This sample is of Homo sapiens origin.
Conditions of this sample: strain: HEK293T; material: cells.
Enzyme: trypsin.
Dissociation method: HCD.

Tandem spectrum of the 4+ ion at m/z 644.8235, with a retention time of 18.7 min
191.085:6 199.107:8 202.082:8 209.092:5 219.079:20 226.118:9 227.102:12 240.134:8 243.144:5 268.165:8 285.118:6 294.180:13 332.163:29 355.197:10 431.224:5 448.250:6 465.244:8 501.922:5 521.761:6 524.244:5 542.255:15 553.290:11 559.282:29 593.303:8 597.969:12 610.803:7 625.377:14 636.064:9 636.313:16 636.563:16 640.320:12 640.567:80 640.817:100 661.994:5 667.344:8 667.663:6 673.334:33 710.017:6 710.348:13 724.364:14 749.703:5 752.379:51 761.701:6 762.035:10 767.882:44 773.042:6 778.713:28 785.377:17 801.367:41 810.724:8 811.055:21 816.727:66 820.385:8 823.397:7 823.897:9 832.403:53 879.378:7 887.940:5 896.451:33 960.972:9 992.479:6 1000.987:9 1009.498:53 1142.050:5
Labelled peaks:
| m/z | ion |
|---|---|
| 294.180 | y2 +FK |
| 465.244 | y4 +GN |
| 593.303 | y5 +Q |
| 553.290 | y9(2+) |
| 610.803 | y10(2+) +D |
| 667.344 | y11(2+) +L |
| 724.364 | y12(2+) +N |
| 767.882 | y13(2+) +S |
| 832.403 | y14(2+) +E |
| 896.451 | y15(2+) +K |
| 597.969 | y15(3+) |
| 960.972 | y16(2+) +E |
| 1009.498 | y17(2+) +P |
| 673.334 | y17(3+) |
| 749.703 | y19(3+) +TQ |
| 778.713 | y20(3+) +S |
| 816.727 | y21(3+) +N |
| 243.144 | b2 +KN |
| 431.224 | b4 +ST |
| 559.282 | b5 +Q |
| 785.377 | b7 +PE |
| 521.761 | b9(2+) +KE |
| 992.479 | b17(2+) |
| 661.994 | b17(3+) |
| 1142.050 | b20(2+) +QGN |
| 761.701 | b20(3+) |
| 810.724 | b21(3+) +F |
| 823.397 | y14-18(2+) |
| 823.897 | y14-17(2+) |
| 887.940 | y15-17(2+) |
| 1000.987 | y17-17(2+) |
| 226.118 | b2-17 |
| 542.255 | b5-17 |
| 640.320 | precursor-18(4+) |
| 640.567 | precursor-17(4+) |
| 199.107 | int PE-28 |
| 202.082 | int NS |
| 209.092 | int PE-18 |
| 227.102 | int PE |
| 355.197 | int PEK |
| 640.817 | precursor-17(4+)+i |
| 762.035 | b20(3+)+i |
| 811.055 | b21(3+)+i |
First choice: KNSTQPEKESNLDRLNEQGNFK (confidence 0.99)
Formula: C107H174N34O40; Calculated monoisotopic mass: 2575.2627 Da; Backbone bonds with an ion: 17 of 21; Organism: Homo sapiens